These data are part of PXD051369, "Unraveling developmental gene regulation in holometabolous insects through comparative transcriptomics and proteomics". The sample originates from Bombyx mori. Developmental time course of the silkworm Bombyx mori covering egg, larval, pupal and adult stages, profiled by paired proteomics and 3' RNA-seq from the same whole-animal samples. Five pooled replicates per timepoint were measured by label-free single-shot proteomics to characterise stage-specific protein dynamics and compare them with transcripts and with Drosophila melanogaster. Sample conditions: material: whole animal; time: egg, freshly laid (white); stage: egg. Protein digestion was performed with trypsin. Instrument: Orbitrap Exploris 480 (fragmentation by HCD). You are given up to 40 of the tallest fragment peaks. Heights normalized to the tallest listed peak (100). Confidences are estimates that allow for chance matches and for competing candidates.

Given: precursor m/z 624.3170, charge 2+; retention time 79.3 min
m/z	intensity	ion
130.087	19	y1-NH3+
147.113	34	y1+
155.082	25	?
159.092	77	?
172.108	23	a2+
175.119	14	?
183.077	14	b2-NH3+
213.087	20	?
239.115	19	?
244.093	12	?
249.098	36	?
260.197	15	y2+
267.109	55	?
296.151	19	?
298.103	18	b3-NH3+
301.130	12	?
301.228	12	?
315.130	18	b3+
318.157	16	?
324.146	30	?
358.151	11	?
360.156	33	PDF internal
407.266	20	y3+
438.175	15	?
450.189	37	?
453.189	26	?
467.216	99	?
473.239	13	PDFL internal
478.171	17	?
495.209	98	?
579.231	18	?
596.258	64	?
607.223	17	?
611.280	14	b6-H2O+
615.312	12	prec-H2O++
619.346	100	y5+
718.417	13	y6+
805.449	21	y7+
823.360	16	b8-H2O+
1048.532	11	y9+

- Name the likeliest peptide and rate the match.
  1. QADQSVPDFLK (high)